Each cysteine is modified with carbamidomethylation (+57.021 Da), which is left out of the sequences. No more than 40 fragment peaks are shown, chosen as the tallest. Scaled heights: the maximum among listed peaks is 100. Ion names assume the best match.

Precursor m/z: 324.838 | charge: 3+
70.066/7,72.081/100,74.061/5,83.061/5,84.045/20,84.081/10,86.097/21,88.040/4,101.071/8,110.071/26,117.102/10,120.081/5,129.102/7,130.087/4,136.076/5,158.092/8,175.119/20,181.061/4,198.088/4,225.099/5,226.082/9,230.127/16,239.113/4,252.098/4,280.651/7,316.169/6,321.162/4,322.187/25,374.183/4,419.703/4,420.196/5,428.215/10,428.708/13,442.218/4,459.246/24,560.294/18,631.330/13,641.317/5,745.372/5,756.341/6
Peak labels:
72.081: imm. V
110.071: imm. H
322.187: y2
459.246: y3
84.045: imm. Q-17
175.119: y1
560.294: y4
230.127: y3(2+)
428.708: y7-17(2+)
631.330: y5
428.215: y7-18(2+)
101.071: imm. Q
158.092: y1-17
280.651: y4(2+)
316.169: y5(2+)
74.061: imm. T
120.081: imm. F
745.372: y6
239.113: int. TH
442.218: y3-17
Potential peptides:
- VQNATHFR - 99%
Elemental formula: C42H65N15O12
Bond coverage: 6 of 7
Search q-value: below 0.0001
Observed mass: 971.492 Da

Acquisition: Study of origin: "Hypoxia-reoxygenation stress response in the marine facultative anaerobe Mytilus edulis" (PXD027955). Species: Mytilus edulis. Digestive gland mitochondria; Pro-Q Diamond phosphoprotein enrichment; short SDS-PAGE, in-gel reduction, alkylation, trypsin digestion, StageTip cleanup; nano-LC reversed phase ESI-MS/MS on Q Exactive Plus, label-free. Proteins were proteolysed with trypsin.